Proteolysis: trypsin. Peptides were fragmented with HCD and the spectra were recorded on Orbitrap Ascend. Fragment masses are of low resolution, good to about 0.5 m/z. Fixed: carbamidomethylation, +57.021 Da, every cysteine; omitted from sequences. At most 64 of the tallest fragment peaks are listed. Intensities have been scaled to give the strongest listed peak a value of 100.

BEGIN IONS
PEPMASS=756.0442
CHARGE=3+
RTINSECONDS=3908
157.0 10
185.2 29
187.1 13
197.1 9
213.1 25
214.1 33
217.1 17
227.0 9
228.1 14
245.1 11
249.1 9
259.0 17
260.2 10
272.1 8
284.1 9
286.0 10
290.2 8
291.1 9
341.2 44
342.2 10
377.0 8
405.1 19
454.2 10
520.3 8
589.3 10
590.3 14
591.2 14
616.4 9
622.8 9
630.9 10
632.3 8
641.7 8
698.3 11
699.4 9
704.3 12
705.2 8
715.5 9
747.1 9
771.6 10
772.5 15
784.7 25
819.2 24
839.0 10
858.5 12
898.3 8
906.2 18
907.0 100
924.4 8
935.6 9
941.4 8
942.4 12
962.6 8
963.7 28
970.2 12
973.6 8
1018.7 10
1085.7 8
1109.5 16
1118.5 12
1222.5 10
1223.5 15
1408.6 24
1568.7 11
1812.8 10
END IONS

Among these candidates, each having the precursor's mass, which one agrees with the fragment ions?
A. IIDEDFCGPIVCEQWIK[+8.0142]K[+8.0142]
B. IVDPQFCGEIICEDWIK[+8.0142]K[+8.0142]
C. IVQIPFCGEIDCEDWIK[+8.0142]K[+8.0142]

C = IVQIPFCGEIDCEDWIK[+8.0142]K[+8.0142]. Looking at matched b and y ions, we get 6 for A, 6 for B and 16 for C.

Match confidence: confident, 99%
Peak labels: {"185.2": "a2", "213.1": "b2", "291.1": "y2", "341.2": "b3", "454.2": "b4", "590.3": "y4", "698.3": "b6", "772.5": "b13-H2O 2+", "784.7": "y12 2+", "839.0": "b14 2+", "858.5": "y13 2+ or b7", "907.0": "y14 2+", "963.7": "y15 2+", "1109.5": "y8", "1222.5": "y9", "1408.6": "y11", "1568.7": "y12", "1812.8": "y14"}